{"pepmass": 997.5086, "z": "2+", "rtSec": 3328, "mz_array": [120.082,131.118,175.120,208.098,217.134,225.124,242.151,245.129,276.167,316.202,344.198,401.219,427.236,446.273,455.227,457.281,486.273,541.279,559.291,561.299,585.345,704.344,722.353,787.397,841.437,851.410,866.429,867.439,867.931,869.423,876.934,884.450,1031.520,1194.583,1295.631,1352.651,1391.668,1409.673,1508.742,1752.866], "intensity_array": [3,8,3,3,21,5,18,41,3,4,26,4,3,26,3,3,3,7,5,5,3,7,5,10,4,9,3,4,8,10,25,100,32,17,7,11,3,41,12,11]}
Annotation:
ion	m/z
Imm-F	120.08
y1	175.12
int(PF-28)	217.13
b2-17	225.12
b2	242.15
int(PF)	245.13
y2	276.17
int(PFV)	344.20
int(PFVG)	401.22
y4	446.27
b4	486.27
int(PFVGGT)	559.29
y5	561.30
b5	585.35
y7	787.40
y16-18(2+)	867.93
y16(2+)	876.93
y8	884.45
y9	1031.52
y10	1194.58
y11	1295.63
y12	1352.65
y13-18	1391.67
y13	1409.67
y14	1508.74
y16	1752.87
Hits: {"LQPFVGGTYFPPEDGLTR": "99%"}
Molecular formula: C93H136N22O27
Calculated mass: 1992.9945 Da
Error: +4.1 ppm
Explained intensity: 86%
Bond coverage: 13 of 17
Source protein: Spermatogenesis-associated protein 20 (SPATA20, Q8TB22)
Location: 174-191
Species: Homo sapiens
Residues whose order the peaks leave open: L1-Q2, P3-F4, P12-E13, G15-L16

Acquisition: The material is from Homo sapiens. Acquired with HCD fragmentation.